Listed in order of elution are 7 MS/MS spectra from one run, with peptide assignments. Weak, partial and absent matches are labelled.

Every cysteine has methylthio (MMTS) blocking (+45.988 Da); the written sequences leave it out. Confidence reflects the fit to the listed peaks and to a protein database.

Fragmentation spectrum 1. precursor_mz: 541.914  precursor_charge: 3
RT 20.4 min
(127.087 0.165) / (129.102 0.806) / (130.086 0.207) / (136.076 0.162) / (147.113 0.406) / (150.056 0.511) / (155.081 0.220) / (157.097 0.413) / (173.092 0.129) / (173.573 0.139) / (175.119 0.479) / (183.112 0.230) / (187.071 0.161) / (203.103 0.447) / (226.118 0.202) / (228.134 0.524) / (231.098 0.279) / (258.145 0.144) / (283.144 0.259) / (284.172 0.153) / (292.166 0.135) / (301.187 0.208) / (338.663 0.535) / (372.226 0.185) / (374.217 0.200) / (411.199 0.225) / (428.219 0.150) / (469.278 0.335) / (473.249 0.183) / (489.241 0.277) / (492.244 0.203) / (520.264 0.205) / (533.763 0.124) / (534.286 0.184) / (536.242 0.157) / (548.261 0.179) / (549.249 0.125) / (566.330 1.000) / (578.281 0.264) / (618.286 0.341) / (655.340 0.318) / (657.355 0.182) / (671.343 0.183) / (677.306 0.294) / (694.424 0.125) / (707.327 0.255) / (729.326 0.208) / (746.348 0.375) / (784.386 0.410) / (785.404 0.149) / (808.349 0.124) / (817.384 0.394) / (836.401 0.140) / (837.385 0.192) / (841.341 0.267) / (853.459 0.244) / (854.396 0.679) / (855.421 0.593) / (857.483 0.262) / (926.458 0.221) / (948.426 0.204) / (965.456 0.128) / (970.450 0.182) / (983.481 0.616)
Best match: QS[Dehydrated]VNHQMAQEDAQR (prob. 75%)
Ions assigned: [(338.663, "b6++"), (175.119, "y1"), (817.384, "y7"), (746.348, "y6"), (618.286, "y5"), (489.241, "y4"), (411.199, "b4"), (729.326, "y6-NH3"), (520.264, "a5"), (948.426, "y8"), (374.217, "y3"), (548.261, "b5"), (536.242, "precursor-NH3+++")]

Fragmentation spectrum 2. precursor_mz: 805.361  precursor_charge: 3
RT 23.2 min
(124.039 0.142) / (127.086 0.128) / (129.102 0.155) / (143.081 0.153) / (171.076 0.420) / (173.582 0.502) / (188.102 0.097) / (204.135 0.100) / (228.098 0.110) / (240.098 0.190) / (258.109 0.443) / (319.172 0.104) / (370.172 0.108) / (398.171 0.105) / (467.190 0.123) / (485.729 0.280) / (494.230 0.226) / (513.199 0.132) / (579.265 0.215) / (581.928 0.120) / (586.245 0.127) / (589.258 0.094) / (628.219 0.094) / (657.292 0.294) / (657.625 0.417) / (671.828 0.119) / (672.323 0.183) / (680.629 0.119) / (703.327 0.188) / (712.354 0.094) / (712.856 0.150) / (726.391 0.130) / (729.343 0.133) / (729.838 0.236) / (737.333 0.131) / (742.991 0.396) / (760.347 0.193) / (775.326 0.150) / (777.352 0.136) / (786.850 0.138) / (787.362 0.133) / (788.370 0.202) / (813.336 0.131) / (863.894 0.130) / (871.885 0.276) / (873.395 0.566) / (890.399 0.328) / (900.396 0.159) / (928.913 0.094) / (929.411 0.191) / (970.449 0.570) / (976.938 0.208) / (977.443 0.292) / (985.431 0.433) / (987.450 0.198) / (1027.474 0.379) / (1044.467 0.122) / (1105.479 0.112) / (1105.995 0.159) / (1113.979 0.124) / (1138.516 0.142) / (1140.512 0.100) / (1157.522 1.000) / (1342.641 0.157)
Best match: none found

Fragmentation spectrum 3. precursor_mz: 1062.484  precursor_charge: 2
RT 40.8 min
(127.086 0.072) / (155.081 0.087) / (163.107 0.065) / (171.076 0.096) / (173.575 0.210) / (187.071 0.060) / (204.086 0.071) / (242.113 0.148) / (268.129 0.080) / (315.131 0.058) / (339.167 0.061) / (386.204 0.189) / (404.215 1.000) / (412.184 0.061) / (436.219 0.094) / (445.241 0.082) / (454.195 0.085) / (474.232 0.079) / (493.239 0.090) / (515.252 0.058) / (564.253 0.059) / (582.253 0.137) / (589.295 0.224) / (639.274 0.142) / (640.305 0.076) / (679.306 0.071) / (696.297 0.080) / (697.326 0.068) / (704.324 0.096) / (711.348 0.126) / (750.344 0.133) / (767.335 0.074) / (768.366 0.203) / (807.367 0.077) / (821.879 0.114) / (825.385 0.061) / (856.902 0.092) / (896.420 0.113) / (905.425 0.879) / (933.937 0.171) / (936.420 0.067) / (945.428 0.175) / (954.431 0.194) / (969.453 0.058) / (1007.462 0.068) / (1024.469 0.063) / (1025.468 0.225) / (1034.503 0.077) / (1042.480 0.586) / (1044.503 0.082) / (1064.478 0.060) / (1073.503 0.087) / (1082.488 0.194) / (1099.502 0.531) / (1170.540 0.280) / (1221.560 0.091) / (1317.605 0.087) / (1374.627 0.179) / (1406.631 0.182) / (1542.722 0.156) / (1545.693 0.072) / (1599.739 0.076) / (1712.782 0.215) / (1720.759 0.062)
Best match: GEAGPP[Oxidation]GPAGFAGP[Oxidation]P[Oxidation]GADGQP[Oxidation]GAK (prob. 75%)
Ions assigned: [(905.425, "y20++"), (1042.480, "y11"), (1099.502, "y12"), (1170.540, "y13"), (1025.468, "b12"), (1712.782, "y19"), (954.431, "b11"), (1082.488, "b13"), (1374.627, "y15"), (933.937, "y21++"), (1542.722, "y17"), (242.113, "internal QP[Oxidation]"), (582.253, "b7"), (750.344, "b9"), (896.420, "y20-H2O++"), (171.076, "internal P[Oxidation]G"), (436.219, "internal PP[Oxidation]GPA"), (856.902, "y19++"), (493.239, "internal PP[Oxidation]GPAG"), (155.081, "internal GP"), (1317.605, "y14"), (268.129, "internal GPP[Oxidation]"), (807.367, "b10"), (1599.739, "y18"), (127.086, "internal GP-CO"), (679.306, "b8"), (1007.462, "b12-H2O"), (936.420, "b11-H2O"), (1024.469, "y11-H2O"), (339.167, "internal AGPP[Oxidation]"), (412.184, "b5"), (1064.478, "b13-H2O"), (187.071, "b2"), (315.131, "b4"), (969.453, "y22++")]

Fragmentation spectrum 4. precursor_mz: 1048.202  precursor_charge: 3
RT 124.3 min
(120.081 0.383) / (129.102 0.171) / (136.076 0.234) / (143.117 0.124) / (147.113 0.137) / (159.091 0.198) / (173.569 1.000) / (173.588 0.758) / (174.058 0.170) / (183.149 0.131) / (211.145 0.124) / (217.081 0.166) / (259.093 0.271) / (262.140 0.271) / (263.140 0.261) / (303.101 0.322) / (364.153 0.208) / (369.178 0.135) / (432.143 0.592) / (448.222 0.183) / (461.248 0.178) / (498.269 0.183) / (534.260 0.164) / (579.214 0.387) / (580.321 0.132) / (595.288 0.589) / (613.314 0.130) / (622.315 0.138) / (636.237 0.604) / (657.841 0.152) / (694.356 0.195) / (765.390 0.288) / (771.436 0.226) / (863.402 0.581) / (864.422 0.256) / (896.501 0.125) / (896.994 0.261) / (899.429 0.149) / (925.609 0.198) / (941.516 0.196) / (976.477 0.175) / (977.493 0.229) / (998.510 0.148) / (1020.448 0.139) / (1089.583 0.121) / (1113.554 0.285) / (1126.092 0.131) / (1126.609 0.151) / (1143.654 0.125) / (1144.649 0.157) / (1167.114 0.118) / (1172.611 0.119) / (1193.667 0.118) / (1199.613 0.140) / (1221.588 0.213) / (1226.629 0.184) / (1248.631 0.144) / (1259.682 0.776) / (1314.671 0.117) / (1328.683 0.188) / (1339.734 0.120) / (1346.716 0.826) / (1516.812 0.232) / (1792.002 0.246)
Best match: GISEFIVM[Oxidation]AADAEPLEIILHLPLLCEDK isolated at M+1 (prob. 90%)
Theoretical neutral mass: 3140.5848 Da; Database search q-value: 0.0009; Protein's organism: Mus musculus
Ions assigned: [(636.237, "y5-NH3"), (863.402, "y7"), (120.081, "imm. F"), (1113.554, "y9"), (262.140, "y2"), (1792.002, "y15"), (1221.588, "b12"), (364.153, "internal SEF"), (1226.629, "y10"), (976.477, "y8"), (129.102, "y1-H2O"), (534.260, "b5"), (147.113, "y1"), (369.178, "b4-H2O"), (896.501, "y15++"), (143.117, "a2"), (1089.583, "y19++"), (1339.734, "y11")]

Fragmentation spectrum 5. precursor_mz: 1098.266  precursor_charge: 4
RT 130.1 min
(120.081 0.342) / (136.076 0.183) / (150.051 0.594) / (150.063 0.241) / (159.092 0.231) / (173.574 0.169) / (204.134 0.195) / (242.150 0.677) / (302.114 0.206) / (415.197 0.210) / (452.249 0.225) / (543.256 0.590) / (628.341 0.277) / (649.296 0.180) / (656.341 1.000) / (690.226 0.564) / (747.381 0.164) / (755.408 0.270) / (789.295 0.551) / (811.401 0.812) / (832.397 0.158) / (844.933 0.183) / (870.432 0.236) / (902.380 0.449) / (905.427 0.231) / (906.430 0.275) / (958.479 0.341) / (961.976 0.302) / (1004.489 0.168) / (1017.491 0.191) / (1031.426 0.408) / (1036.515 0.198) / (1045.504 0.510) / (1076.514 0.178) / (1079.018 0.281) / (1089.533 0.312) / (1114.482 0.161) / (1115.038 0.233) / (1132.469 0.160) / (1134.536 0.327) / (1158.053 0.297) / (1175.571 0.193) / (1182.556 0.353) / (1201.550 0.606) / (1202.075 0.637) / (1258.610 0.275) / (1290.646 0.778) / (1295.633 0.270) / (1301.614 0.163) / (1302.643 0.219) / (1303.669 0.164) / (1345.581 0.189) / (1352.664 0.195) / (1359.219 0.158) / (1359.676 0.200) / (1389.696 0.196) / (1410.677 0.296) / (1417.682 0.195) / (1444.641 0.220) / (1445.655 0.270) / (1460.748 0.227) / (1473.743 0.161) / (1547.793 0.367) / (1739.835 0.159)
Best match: LQWDIPGECQEVIETSLSSASFLANDVDLHSFPFDTFGK isolated at M+1 (prob. 99%)
Theoretical neutral mass: 4388.0293 Da; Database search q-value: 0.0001; Protein's organism: Mus musculus
Ions assigned: [(656.341, "b5"), (811.401, "y7"), (242.150, "b2"), (1201.550, "y22++"), (543.256, "b4"), (690.226, "internal PGECQE"), (1045.504, "y9"), (1182.556, "y10"), (120.081, "imm. F"), (958.479, "y8"), (961.976, "y17++"), (1158.053, "y21++"), (1410.677, "y12"), (1079.018, "y19++"), (1295.633, "y11"), (1445.655, "b12 isotope"), (159.092, "imm. W"), (905.427, "y16++"), (452.249, "y4"), (1444.641, "b12"), (415.197, "internal WDI"), (302.114, "internal WD"), (204.134, "y2"), (1345.581, "b11"), (1301.614, "y24++")]

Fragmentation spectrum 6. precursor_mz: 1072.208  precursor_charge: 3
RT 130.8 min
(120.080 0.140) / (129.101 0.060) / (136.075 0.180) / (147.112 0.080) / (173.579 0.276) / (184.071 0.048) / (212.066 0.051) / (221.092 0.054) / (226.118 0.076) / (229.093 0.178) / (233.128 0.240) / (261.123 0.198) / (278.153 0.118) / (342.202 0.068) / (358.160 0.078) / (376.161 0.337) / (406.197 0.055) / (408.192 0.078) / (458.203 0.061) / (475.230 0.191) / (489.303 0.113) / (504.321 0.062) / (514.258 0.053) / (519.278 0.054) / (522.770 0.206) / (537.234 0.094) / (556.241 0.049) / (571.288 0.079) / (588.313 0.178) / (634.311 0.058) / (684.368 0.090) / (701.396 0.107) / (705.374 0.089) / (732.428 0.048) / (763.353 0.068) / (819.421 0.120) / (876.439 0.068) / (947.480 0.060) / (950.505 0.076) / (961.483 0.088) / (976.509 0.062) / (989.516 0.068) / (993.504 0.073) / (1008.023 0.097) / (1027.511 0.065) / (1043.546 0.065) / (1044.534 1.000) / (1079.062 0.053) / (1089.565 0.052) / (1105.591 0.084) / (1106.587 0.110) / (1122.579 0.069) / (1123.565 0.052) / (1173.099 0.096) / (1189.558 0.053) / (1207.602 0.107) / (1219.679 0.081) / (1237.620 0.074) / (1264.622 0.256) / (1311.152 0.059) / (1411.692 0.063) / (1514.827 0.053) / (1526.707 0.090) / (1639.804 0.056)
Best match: YGIPYFETSAANGTNISHAIEMLLDLIMK isolated at M+2 (prob. 85%)
Theoretical neutral mass: 3211.5934 Da; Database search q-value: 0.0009; Protein's organism: Mus musculus
Ions assigned: [(261.123, "y2-NH3"), (136.075, "imm. Y"), (120.080, "imm. F"), (278.153, "y2"), (1106.587, "y9 isotope"), (705.374, "y12-NH3++"), (1105.591, "y9"), (147.112, "y1"), (1411.692, "b26++"), (504.321, "y4"), (129.101, "y1-H2O"), (221.092, "b2"), (732.428, "y6")]

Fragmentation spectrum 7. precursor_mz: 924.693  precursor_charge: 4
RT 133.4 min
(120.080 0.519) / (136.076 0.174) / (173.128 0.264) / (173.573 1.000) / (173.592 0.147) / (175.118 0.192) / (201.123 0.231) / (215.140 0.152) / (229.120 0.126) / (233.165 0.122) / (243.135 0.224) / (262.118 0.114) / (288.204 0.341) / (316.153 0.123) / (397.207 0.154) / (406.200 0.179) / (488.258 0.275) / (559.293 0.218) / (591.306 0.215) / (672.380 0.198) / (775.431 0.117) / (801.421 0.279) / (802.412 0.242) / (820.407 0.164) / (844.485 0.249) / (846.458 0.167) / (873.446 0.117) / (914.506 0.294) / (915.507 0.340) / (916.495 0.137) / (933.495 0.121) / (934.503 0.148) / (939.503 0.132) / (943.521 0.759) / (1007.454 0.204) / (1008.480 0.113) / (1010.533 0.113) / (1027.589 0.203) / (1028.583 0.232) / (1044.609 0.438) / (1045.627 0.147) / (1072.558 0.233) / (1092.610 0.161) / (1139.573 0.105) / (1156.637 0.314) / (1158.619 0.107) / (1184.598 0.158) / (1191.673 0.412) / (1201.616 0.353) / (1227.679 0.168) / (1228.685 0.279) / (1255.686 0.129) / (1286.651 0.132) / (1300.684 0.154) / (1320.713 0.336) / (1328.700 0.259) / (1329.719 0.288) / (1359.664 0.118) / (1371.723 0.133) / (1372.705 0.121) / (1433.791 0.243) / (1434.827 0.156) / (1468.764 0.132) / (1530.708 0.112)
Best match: TVCTDITNLMFNFLASDFLMAVEEPAAITSDIR isolated at M+1 (prob. 85%)
Theoretical neutral mass: 3693.7439 Da; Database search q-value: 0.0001; Protein's organism: Mus musculus
Ions assigned: [(943.521, "y9"), (120.080, "imm. F"), (1201.616, "y11"), (288.204, "y2"), (173.128, "a2"), (1072.558, "y10"), (201.123, "b2"), (591.306, "y5"), (1007.454, "b9"), (175.118, "y1"), (846.458, "y8"), (1184.598, "y11-NH3"), (1300.684, "y12"), (1371.723, "y13"), (316.153, "internal SDI"), (873.446, "y16-NH3++"), (775.431, "y7"), (1139.573, "y21-H2O++")]

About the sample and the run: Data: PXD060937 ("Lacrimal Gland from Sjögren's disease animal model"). Sample organism: Mus musculus. Recorded for this sample: material: lacrimal gland; strain: NOR/LtJ (NOD-derived); health: Sjögren's disease model (dry eye); time: 38 weeks of age; extract: urea lysate, S-Trap tryptic digest. Digestion was done with trypsin. Acquired on Orbitrap Fusion ETD with HCD.